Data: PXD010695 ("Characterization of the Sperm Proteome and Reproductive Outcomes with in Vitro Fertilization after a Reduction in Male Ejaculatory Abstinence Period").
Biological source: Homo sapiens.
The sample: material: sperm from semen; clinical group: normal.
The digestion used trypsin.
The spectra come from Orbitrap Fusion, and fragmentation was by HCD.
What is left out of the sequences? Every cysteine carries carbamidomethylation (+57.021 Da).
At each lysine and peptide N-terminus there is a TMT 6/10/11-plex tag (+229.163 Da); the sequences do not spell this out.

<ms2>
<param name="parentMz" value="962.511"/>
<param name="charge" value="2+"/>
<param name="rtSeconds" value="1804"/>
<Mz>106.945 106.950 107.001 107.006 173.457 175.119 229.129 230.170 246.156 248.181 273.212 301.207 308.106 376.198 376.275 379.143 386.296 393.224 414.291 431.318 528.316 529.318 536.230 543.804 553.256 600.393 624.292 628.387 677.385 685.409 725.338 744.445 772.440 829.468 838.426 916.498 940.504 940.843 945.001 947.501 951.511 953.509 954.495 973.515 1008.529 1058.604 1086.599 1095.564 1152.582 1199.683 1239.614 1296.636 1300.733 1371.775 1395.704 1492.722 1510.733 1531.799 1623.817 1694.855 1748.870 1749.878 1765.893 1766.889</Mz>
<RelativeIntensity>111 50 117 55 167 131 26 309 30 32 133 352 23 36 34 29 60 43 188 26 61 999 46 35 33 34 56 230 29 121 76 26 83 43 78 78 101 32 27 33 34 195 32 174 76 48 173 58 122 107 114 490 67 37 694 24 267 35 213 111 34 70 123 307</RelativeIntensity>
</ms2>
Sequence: ALDVGSGSGILTACFAR (0.99)
Mods: only the fixed ones
Calculated monoisotopic mass: 1923.0087 Da
Explained intensity: 80%
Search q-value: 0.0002
Measured neutral mass: 1923.007 Da
Order not shown by the fragments: none
Fragment matches:
529.318: b3
1395.704: y14
1296.636: y13
301.207: b1
230.170: cleaved tag
1510.733: y15
628.387: b4
1623.817: y16
953.509: precursor-H2O^2
414.291: b2
973.515: b9
1086.599: b10
273.212: a1
175.119: y1
1152.582: y11
685.409: b5
1239.614: y12
1199.683: b11
772.440: b6
838.426: y7
916.498: b8
725.338: y6
1008.529: y9
1300.733: b12
386.296: a2
1095.564: y10
624.292: y5
1058.604: a10
536.230: y4-NH3
393.224: y3
829.468: b7
1371.775: b13
376.198: y3-NH3
1531.799: b14
951.511: y8
600.393: a4
553.256: y4
246.156: y2
379.143: ACF internal
229.129: y2-NH3
744.445: a6
1492.722: y15-H2O
308.106: CF internal